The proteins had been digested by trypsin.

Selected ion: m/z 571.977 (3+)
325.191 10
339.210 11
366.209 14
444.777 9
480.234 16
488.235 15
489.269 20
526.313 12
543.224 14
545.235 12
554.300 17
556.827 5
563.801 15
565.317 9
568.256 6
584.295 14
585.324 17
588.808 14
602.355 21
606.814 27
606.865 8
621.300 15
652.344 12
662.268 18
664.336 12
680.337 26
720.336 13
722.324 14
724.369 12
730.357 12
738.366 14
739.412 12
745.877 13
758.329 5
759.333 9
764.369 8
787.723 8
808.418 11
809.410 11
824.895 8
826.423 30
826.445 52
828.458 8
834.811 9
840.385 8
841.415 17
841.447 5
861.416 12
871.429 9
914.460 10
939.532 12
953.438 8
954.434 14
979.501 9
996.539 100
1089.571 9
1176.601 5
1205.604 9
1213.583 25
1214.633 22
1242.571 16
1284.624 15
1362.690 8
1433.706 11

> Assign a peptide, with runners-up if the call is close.
- VLAAFSEGLSHLDNLK | 99%

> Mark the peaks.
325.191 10 none
339.210 11 none
366.209 14 none
444.777 9 none
480.234 16 none
488.235 15 none
489.269 20 y4
526.313 12 none
543.224 14 none
545.235 12 none
554.300 17 y10-H2O^2
556.827 5 none
563.801 15 none
565.317 9 none
568.256 6 none
584.295 14 none
585.324 17 y5-NH3
588.808 14 none
602.355 21 y5
606.814 27 y11^2
606.865 8 none
621.300 15 none
652.344 12 none
662.268 18 none
664.336 12 none
680.337 26 none
720.336 13 none
722.324 14 none
724.369 12 none
730.357 12 none
738.366 14 none
739.412 12 y6
745.877 13 none
758.329 5 none
759.333 9 none
764.369 8 none
787.723 8 none
808.418 11 none
809.410 11 y7-NH3
824.895 8 none
826.423 30 none
826.445 52 y7
828.458 8 none
834.811 9 none
840.385 8 none
841.415 17 none
841.447 5 none
861.416 12 none
871.429 9 none
914.460 10 none
939.532 12 y8
953.438 8 none
954.434 14 none
979.501 9 none
996.539 100 y9
1089.571 9 none
1176.601 5 none
1205.604 9 none
1213.583 25 none
1214.633 22 none
1242.571 16 none
1284.624 15 none
1362.690 8 none
1433.706 11 none